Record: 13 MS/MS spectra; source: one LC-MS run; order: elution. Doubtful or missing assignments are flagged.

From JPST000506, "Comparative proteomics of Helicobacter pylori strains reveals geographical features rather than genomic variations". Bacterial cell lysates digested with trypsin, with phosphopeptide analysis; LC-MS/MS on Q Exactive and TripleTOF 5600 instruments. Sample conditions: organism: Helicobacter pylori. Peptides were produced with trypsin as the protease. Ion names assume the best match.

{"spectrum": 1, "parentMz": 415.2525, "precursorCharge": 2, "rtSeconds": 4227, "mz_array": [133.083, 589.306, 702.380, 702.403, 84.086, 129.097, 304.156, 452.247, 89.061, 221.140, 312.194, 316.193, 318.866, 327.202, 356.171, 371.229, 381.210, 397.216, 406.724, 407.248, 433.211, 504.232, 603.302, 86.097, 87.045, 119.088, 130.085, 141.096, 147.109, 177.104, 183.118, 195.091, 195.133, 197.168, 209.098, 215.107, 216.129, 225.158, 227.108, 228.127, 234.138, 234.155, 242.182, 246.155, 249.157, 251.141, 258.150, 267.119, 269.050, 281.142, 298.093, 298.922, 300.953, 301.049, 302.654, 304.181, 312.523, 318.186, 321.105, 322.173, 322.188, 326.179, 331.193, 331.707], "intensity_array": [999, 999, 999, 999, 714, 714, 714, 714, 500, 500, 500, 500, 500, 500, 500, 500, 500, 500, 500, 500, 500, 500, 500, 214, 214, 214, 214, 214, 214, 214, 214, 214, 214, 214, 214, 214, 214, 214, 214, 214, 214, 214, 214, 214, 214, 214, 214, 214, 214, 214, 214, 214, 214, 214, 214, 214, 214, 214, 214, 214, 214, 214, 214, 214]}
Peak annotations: -
Peptide candidates: unknown

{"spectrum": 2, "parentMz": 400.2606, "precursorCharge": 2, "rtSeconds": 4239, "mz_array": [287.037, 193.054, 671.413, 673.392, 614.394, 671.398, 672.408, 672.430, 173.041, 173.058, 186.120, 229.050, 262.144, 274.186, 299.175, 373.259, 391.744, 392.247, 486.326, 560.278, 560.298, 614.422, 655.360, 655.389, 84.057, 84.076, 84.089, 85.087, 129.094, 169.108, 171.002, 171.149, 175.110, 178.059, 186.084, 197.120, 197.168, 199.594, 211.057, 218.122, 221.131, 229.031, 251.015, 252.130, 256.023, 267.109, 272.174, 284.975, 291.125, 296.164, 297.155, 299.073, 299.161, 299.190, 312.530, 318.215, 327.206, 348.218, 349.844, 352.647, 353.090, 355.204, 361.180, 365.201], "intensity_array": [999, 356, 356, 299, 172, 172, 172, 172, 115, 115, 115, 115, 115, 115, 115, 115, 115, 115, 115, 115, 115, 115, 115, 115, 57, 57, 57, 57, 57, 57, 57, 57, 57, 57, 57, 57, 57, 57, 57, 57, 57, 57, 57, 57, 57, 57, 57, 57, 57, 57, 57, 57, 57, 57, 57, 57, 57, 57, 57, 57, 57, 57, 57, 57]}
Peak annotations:
274.186  y2 +VR
373.259  y3 +V
486.326  y4 +I
614.394  y5 +Q
671.413  y6 +G
186.120  b2 +KG
299.190  y5-NH3++
296.164  b3-H2O
297.155  b3-NH3
391.744  parent-NH3++
392.247  parent-NH3++ iso1
672.408  y6 iso1
Peptide candidates:
1) KGQIVVR	0.99

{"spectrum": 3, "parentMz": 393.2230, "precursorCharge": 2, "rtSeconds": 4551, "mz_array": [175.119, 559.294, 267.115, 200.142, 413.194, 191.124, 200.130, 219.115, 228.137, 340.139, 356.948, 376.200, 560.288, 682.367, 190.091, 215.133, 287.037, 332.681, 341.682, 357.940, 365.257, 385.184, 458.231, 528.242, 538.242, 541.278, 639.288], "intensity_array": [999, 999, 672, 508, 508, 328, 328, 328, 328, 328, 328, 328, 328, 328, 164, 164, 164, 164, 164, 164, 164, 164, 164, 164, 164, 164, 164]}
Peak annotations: -
Peptide candidates: none found

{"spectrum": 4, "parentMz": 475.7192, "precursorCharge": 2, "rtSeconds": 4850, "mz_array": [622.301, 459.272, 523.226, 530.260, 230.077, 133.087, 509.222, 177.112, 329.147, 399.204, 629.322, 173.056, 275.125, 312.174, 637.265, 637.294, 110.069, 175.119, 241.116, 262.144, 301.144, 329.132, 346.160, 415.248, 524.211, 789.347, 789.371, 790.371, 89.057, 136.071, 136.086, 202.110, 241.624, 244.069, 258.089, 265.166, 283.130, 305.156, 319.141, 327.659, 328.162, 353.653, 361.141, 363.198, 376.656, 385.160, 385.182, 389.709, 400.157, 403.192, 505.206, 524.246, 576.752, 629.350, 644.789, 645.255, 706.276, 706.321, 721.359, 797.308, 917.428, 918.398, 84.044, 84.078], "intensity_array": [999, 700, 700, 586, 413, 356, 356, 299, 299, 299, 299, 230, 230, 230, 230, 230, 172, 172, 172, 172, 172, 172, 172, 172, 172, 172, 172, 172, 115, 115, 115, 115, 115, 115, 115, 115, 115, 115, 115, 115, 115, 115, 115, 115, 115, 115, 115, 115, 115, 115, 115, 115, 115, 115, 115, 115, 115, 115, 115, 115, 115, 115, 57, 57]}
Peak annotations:
175.119  y1 +R
262.144  y2 +S
363.198  y3 +T
523.226  y4 +C(+57.02)
622.301  y5 +V
721.359  y6 +V
173.056  b2 +DG
230.077  b3 +G
329.147  b4 +V
505.206  y4-H2O
Peptide candidates:
1) DGGVVC(+57.02)TSR	0.99

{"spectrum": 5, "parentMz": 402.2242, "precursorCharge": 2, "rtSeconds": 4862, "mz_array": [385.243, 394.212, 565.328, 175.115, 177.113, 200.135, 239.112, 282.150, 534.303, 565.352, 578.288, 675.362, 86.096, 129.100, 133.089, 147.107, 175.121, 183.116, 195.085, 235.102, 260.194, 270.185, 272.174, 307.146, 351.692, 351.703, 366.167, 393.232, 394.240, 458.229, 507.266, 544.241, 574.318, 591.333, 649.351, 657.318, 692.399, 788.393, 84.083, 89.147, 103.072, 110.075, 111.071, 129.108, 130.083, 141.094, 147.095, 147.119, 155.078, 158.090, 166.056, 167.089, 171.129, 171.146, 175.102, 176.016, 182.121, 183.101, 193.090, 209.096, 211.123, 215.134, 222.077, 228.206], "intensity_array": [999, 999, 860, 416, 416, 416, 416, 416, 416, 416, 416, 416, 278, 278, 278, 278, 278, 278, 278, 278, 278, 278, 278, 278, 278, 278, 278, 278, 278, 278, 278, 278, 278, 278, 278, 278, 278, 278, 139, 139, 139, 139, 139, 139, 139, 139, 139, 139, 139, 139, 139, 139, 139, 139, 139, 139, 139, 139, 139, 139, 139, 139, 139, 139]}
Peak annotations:
147.107  y1 +K
260.194  y2 +L
565.328  y5 +AYA
351.703  y6++ +H
239.112  b2 +TH
544.241  b5 +AYA
657.318  b6 +L
129.100  y1-H2O
130.083  y1-NH3
211.123  a2
282.150  a3
84.083  immonium K-NH3
86.096  immonium L/I
Peptide candidates:
1) THAYALK	0.85

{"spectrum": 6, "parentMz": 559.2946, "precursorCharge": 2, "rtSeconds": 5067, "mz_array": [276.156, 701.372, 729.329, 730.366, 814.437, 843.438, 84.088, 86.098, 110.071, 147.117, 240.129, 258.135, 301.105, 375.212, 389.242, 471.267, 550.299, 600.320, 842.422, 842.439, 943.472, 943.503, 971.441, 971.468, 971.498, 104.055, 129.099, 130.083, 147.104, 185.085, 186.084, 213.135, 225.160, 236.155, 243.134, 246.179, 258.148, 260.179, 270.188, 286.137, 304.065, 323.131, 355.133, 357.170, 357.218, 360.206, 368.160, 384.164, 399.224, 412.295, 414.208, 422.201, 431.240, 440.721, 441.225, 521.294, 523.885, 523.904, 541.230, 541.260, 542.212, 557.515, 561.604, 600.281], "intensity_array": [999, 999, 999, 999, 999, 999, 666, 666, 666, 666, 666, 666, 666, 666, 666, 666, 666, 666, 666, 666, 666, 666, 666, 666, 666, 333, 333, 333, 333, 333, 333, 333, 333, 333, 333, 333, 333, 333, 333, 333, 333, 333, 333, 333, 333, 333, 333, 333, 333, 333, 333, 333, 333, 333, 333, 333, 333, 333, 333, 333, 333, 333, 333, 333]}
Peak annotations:
147.117  y1 +K
276.156  y2 +E
389.242  y3 +I
270.188  b2 +RL
357.218  b3 +S
471.267  b4 +N
600.320  b5 +E
729.329  b6 +E
842.439  b7 +I
971.468  b8 +E
130.083  y1-NH3
258.148  y2-H2O
943.472  y8-H2O
814.437  a7
550.299  parent-H2O++
86.098  immonium L/I
Peptide candidates:
1) RLSNEEIEK	0.99

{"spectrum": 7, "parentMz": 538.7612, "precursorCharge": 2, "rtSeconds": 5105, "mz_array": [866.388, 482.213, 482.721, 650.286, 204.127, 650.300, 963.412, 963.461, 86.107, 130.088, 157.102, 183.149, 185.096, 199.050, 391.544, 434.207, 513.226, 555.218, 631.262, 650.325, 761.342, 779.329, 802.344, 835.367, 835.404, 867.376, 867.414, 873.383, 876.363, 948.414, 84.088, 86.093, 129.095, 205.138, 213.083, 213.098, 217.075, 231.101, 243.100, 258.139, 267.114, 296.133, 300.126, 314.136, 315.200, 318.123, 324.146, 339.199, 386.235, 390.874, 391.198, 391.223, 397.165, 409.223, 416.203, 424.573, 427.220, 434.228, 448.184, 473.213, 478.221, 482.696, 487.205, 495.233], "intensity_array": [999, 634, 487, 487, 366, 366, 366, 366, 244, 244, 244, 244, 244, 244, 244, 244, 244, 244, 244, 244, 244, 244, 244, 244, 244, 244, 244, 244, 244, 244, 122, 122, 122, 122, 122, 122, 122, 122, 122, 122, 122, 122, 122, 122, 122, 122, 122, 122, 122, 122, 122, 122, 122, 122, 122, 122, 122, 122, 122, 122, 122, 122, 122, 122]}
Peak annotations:
204.127  y2 +GK
434.228  y4 +TE
650.300  y6 +TD
779.329  y7 +E
866.388  y8 +S
963.412  y9 +P
482.213  y9++
427.220  b4
873.383  b8
130.088  y1-NH3
416.203  y4-H2O
761.342  y7-H2O
473.213  y9-H2O++
409.223  b4-H2O
183.149  a2
314.136  int(PSE)
631.262  int(PSETDT)
482.721  y9++ iso1
867.376  y8 iso1
Peptide candidates:
1) IPSETDTEGK	0.75

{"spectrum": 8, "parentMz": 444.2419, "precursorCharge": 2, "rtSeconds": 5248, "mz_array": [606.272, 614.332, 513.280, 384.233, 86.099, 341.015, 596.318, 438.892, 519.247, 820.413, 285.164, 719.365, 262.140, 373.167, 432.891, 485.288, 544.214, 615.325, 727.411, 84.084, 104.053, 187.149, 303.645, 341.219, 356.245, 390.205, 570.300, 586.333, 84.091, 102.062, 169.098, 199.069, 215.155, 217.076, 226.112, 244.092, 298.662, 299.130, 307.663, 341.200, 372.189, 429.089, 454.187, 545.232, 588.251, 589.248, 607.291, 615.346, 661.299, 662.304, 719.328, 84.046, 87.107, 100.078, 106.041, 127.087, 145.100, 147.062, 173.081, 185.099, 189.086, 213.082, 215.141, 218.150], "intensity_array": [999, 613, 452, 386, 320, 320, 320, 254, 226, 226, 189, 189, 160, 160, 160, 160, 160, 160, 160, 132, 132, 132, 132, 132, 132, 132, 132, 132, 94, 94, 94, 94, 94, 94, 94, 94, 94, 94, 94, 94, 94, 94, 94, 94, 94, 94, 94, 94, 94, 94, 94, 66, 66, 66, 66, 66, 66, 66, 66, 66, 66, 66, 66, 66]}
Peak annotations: -
Peptide candidates: no peptide assigned

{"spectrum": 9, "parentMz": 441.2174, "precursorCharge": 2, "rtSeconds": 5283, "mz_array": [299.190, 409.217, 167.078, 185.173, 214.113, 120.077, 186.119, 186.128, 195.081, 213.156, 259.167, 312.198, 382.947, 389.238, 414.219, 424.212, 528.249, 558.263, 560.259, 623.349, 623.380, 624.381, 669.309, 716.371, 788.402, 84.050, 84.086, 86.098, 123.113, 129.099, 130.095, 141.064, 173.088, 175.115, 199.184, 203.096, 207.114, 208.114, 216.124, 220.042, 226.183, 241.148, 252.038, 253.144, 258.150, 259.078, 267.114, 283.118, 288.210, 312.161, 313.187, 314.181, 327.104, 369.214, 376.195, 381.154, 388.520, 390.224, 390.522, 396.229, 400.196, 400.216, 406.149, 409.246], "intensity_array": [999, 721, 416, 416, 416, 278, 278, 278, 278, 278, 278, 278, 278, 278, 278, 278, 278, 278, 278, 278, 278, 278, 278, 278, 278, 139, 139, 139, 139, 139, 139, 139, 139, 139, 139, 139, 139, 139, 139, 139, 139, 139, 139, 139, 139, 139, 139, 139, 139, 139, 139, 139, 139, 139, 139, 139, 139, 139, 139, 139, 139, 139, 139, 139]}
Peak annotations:
175.115  y1 +R
288.210  y2 +L
389.238  y3 +T
623.349  y5 +PH
259.078  b2 +(-17.03)-QM(+15.99)
409.217  parent-CH4SO++
86.098  immonium L/I
Peptide candidates:
1) (-17.03)-QM(+15.99)PHTLR	0.90

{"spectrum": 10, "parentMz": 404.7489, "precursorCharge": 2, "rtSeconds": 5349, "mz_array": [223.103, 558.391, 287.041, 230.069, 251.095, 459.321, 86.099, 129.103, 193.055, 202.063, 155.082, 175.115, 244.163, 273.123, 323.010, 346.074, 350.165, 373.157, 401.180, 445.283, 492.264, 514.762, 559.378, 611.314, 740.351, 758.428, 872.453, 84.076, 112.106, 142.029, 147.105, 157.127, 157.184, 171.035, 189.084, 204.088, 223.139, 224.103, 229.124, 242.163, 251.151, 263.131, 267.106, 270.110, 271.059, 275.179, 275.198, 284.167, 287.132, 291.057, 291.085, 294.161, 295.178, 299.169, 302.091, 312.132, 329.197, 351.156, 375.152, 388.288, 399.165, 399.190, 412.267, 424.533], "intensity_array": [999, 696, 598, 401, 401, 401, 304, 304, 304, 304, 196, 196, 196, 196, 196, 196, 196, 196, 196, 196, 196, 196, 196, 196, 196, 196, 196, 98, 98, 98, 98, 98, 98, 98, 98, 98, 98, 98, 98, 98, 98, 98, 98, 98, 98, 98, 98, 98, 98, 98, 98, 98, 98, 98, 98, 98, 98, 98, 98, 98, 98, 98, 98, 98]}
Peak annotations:
147.105  y1 +K
275.198  y2 +K
388.288  y3 +L
459.321  y4 +A
558.391  y5 +V
251.095  b2 +SY
350.165  b3 +V
129.103  y1-H2O
223.103  a2
86.099  immonium L/I
224.103  a2 iso1
Peptide candidates:
1) SYVALKK	0.98

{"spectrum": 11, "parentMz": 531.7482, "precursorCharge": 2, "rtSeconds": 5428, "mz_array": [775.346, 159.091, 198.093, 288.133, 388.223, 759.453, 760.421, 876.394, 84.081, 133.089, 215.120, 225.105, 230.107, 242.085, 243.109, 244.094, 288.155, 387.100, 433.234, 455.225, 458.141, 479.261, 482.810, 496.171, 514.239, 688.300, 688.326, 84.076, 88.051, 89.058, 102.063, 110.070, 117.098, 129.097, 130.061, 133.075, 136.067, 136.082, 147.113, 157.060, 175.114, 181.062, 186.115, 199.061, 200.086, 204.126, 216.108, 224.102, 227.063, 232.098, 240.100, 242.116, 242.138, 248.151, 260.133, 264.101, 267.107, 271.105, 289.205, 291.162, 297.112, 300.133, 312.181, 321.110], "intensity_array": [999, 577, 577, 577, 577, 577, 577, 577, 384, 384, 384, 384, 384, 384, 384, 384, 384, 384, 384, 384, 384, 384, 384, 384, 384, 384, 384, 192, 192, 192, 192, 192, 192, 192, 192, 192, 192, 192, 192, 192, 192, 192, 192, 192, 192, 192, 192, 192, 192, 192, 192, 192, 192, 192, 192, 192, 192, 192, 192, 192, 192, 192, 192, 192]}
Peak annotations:
147.113  y1 +K
291.162  y3 +SG
388.223  y4 +P
688.326  y7 +GEN
775.346  y8 +S
876.394  y9 +T
288.133  b2 +WT
260.133  a2
224.102  int(PSG-H2O)
242.116  int(PSG)
84.081  immonium K-NH3
159.091  immonium W
Peptide candidates:
1) WTSGENPSGK	0.90

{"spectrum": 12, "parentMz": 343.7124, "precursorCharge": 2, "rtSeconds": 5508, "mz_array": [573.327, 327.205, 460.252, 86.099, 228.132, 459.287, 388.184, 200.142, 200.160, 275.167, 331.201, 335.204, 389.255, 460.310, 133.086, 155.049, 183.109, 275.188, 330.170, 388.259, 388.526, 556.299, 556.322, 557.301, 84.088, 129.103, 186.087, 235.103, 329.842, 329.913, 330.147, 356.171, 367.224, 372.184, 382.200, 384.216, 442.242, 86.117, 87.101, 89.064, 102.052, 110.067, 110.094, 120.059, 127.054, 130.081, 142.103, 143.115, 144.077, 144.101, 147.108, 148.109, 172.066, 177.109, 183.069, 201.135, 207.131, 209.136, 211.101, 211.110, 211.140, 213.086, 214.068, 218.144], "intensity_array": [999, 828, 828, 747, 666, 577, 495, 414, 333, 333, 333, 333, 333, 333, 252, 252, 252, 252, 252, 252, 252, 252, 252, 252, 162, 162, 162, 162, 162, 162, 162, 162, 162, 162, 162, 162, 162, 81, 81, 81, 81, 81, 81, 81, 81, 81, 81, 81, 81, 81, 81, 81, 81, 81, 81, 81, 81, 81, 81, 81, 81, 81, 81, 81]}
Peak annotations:
147.108  y1 +K
218.144  y2 +A
275.167  y3 +G
388.259  y4 +L
459.287  y5 +A
573.327  y6 +N
228.132  b2 +IN
129.103  y1-H2O
130.081  y1-NH3
556.299  y6-NH3
211.110  b2-NH3
200.142  a2
335.204  parent-NH3++
86.099  immonium L/I
87.101  immonium L/I iso1
Peptide candidates:
1) INALGAK	0.99

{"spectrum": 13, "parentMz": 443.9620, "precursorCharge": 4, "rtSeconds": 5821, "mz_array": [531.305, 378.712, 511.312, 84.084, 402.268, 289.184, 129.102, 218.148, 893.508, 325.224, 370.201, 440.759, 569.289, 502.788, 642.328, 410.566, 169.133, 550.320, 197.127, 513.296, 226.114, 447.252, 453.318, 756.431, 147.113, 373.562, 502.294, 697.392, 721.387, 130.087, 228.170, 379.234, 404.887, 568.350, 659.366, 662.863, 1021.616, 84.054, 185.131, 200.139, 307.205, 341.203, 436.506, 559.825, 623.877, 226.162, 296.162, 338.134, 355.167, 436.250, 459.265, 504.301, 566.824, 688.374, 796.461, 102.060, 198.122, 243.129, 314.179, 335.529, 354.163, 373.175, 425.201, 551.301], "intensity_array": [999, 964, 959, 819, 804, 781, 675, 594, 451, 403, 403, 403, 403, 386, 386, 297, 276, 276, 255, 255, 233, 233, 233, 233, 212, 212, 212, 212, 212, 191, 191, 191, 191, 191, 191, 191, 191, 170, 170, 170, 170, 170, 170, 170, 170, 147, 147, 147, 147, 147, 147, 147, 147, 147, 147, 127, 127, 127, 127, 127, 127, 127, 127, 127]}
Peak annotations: -
Peptide candidates: unidentified